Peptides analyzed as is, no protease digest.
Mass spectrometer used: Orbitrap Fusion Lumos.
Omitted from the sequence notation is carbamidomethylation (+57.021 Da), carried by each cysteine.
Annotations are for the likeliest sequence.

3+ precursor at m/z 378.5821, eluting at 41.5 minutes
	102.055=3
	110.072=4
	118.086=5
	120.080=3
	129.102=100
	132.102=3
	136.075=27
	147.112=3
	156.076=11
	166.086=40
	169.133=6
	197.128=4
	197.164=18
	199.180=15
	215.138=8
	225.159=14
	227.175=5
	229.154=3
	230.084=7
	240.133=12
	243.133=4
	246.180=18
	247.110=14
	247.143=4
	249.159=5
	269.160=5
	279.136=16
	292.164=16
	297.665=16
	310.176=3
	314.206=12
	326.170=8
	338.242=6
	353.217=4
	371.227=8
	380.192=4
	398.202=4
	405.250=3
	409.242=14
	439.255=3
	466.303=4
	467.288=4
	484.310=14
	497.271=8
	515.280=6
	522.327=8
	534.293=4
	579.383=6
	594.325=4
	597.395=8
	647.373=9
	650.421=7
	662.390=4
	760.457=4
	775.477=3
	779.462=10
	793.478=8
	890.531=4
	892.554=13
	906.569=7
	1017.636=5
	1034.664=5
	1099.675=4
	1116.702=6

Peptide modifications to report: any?
None.

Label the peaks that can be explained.
118.086 y1+ +V, 246.180 y2+ +K, 409.242 y3+ +Y, 522.327 y4+ +L, 650.421 y5+ +K, 779.462 y6+ +E, 892.554 y7+ +L, 484.310 b4+, 229.154 y2-NH3+, 225.159 b2-NH3+, 338.242 b3-NH3+, 169.133 b3-H2O++, 466.303 b4-H2O+, 467.288 b4-NH3+, 353.217 int. LEK-H2O, 371.227 int. LEK, 405.250 int. KLY, 534.293 int. EKLY, 102.055 Imm-E, 136.075 Imm-Y

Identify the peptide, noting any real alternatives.
KLLEKLYKV
Confidence in the match: 99%

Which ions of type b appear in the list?
b4.